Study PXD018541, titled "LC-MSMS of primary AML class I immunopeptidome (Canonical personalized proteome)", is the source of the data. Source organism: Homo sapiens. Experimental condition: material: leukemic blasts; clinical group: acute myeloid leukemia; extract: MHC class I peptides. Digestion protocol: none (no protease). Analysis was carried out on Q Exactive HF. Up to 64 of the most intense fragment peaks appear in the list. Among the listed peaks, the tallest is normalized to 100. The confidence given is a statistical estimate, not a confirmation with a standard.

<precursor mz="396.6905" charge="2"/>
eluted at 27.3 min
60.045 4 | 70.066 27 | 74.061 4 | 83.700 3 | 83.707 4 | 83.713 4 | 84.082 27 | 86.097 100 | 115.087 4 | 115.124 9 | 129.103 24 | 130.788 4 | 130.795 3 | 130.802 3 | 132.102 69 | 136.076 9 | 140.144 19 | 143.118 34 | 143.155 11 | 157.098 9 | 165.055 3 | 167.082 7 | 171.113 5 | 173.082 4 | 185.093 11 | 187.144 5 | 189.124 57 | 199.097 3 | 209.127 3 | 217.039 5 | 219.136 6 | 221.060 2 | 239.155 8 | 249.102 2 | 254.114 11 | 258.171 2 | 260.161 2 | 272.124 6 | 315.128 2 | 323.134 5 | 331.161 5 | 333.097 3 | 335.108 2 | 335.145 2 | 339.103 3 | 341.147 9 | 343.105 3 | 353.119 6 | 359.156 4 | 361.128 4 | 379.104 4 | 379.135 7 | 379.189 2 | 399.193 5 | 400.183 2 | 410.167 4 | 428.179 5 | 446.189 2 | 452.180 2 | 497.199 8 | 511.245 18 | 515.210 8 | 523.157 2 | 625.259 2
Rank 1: SPSSSSAGL
Confidence in the match: 99%
Other possibilities: none
Precursor error: +0.4 ppm | Matched intensity: 54% | Bond coverage: 7 of 8 | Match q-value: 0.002 | From protein: Fos-related antigen 2 (FOSL2, P15408) | Residues: 230-238 | Order not shown by the fragments: S1-P2
Peak labels:
60.045: a1
70.066: imm(P)
86.097: imm(L/I)
132.102: y1
157.098: a2
167.082: b2-H2O
171.113: y2-H2O
185.093: b2
189.124: y2
254.114: b3-H2O
260.161: y3
272.124: b3
331.161: a4
341.147: b4-H2O
359.156: b4
428.179: b5-H2O
446.189: b5
515.210: b6-H2O